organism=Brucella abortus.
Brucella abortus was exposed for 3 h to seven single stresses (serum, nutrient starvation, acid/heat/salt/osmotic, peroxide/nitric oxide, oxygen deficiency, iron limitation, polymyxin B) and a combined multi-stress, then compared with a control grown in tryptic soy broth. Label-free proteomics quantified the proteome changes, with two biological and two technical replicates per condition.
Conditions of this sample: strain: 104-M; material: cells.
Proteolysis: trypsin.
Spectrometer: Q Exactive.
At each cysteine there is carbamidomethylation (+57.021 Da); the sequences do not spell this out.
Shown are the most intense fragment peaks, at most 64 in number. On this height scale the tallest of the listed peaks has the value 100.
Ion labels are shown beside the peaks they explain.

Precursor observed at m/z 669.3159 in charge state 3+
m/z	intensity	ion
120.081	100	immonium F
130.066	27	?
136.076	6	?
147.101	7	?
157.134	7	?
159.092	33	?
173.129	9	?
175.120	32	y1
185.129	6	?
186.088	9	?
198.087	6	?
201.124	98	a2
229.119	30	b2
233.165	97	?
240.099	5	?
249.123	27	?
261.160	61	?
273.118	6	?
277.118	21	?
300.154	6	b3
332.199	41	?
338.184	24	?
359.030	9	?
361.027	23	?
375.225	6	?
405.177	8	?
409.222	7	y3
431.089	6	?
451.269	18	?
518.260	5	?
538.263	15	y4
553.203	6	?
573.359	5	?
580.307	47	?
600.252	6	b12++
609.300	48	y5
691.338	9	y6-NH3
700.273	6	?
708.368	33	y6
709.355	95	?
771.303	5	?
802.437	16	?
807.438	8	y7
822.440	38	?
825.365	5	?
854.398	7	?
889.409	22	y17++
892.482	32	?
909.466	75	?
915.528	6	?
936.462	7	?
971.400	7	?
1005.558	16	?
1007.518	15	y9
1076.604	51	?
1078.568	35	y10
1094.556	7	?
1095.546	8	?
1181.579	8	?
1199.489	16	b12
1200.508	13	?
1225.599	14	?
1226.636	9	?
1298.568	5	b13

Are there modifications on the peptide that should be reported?
The answer is no.

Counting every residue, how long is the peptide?
19 residues.

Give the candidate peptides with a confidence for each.
DLAGDGDHFAAEVVAESFR
P(correct): 99%
Likely also present: FEQSFWSGQSLEELYR (3+, m/z 669.31): b2 277.118, y2 338.184, b3 405.177, y3 451.269, y4 580.307, y5 709.355, y6 822.440, y7 909.466, y9 1094.556, y10 1181.579